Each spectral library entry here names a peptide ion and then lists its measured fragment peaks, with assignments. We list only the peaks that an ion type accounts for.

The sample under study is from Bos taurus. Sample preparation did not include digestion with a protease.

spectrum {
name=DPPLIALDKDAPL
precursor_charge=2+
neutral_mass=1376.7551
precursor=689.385
Mass,Relative intensity,ion
1165.6803,1.000,y11
229.1537,0.810,y2
1149.6110,0.751,b11
842.4587,0.682,y8
1262.7286,0.596,y12
955.5449,0.488,y9
185.0913,0.486,a2
937.5327,0.447,y9-18
423.2220,0.438,b4
213.0863,0.310,b2
310.1383,0.306,b3
536.3054,0.223,b5
771.4222,0.223,y7
607.3440,0.207,b6
292.1274,0.162,b3-18
720.4277,0.130,b7
658.3404,0.123,y6
395.2270,0.122,a4
1068.6228,0.112,y10
211.1431,0.111,y2-18
1078.5764,0.102,b10
543.3143,0.085,y5
963.5472,0.084,b9
430.1914,0.079,int(DKDA)
395.2629,0.077,int(PLIA)
1131.6040,0.067,b11-18
835.4525,0.056,b8
623.3757,0.055,int(PLIALD)
}
Assignment confidence: 99%

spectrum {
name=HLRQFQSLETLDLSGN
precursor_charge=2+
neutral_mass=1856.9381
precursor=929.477
Mass,Relative intensity,ion
1857.9410,1.000,precursor
1468.7511,0.710,b12
1581.8319,0.154,b13
1139.5875,0.142,b9
1353.7296,0.133,b11
1240.6418,0.089,b10
1222.6313,0.070,b10-18
1650.8602,0.068,b14-18
1010.5506,0.064,b8
1668.8616,0.061,b14
1707.8699,0.051,b15-18
1725.8866,0.047,b15
810.4351,0.040,b6
920.4678,0.034,precursor-18^2
277.1130,0.026,y3
251.1492,0.022,b2
854.9404,0.022,b15-17^2
505.2236,0.018,y5
1450.7455,0.018,b12-18
668.3605,0.017,b11-18^2
390.1969,0.016,y4
682.3759,0.015,b5
1607.7982,0.015,y14
897.4590,0.013,b7
110.0710,0.013,imm H
133.0606,0.012,y1
316.1490,0.011,int(DLS)
330.1637,0.010,int(SLE)
}
Assignment confidence: 99%

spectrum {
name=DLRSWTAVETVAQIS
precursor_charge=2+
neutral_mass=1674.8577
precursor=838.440
Mass,Relative intensity,ion
1141.5620,1.000,b10-18
1329.6722,0.846,b12
1240.6276,0.771,b11-18
1159.5692,0.706,b10
1457.7329,0.594,b13
1258.6399,0.582,b11
929.4815,0.425,b8
1570.8167,0.213,b14
1058.5247,0.205,b9
830.4128,0.193,b7
200.1026,0.110,int(AQ)
1230.6416,0.110,a11
219.1332,0.099,y2
629.8276,0.069,b11^2
313.1862,0.066,int(AQI)
330.1652,0.065,y3-17
347.1915,0.057,y3
329.1809,0.055,y3-18
465.2455,0.047,b8^2
299.1703,0.046,int(VAQ)
759.3785,0.039,b6
400.2176,0.034,y4-18
201.1226,0.030,a2
529.7665,0.030,b9^2
101.0706,0.029,imm Q
656.3383,0.028,b12-18^2
272.1591,0.027,int(TAV)
418.2289,0.026,y4
229.1167,0.021,b2
106.0496,0.017,y1
171.1131,0.015,int(AV)
}
Assignment confidence: 99%